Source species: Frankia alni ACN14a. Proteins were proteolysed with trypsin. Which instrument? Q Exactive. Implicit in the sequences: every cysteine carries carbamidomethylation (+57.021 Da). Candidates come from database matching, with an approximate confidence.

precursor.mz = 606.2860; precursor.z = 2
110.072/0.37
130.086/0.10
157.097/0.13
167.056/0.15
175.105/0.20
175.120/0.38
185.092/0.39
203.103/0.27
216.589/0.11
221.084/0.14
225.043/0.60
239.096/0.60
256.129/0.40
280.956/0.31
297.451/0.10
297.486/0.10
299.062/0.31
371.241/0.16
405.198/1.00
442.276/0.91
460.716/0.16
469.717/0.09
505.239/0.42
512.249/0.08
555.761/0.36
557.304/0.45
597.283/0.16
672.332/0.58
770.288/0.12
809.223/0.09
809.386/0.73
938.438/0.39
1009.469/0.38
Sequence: TTAEHDDAPVR
Certainty: 0.99
Mods: none; Elemental formula: C49H78N16O20; Mass error: -0.3 ppm; Protein match: Acyl-CoA hydratase (FRAAL0884, Q0RSB3); Position in protein: 5-15; Organism: Frankia alni; Precursor neutral mass: 1210.557 Da; Order taken from the database: P9-V10
Annotated peaks: immonium H = 110.072, a2 = 175.105, y1 = 175.120, b2-H2O = 185.092, b2 = 203.103, b3-H2O = 256.129, y3 = 371.241, y7 2+ = 405.198, y4 = 442.276, y8-H2O 2+ = 460.716, y8 2+ = 469.717, y9 2+ = 505.239, y10 2+ = 555.761, y5 = 557.304, p-H2O 2+ = 597.283, y6 = 672.332, b7 = 770.288, y7 = 809.386, y8 = 938.438, y9 = 1009.469